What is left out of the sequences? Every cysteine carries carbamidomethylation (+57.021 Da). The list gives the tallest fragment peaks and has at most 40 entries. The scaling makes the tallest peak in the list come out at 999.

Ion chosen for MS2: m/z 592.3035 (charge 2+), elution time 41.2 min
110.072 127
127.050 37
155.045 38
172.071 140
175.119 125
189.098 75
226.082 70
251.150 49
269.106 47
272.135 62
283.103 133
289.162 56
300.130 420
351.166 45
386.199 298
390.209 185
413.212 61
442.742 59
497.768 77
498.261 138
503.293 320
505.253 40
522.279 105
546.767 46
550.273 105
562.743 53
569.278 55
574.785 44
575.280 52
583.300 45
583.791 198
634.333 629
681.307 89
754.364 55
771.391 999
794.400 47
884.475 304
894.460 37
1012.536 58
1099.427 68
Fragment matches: 175.119 [y1+ +R]; 289.162 [y2+ +N]; 390.209 [y3+ +T]; 503.293 [y4+ +L]; 634.333 [y5+ +M]; 771.391 [y6+ +H]; 386.199 [y6++]; 884.475 [y7+ +L]; 442.742 [y7++]; 1012.536 [y8+ +Q]; 172.071 [b2+ +GN]; 300.130 [b3+ +Q]; 413.212 [b4+ +L]; 550.273 [b5+ +H]; 681.307 [b6+ +M]; 794.400 [b7+ +L]; 754.364 [y6-NH3+]; 497.768 [y8-H2O++]; 498.261 [y8-NH3++]; 155.045 [b2-NH3+]; 283.103 [b3-NH3+]; 272.135 [a3+]; 522.279 [a5+]; 583.300 [p-H2O++]; 583.791 [p-NH3++]; 251.150 [LH internal]; 269.106 [HM internal]; 110.072 [imm H]
Proposed peptide: GNQLHMLTNR
Confidence: almost certain, 99%
Alternative assignments: -
Chemical formula: C48H82N18O15S | Precursor error: -0.3 ppm | Cleavages seen: 8 of 9 | Species: Homo sapiens | Precursor neutral mass: 1182.592 Da

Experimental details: Taxon: Homo sapiens. The data were collected using HCD fragmentation.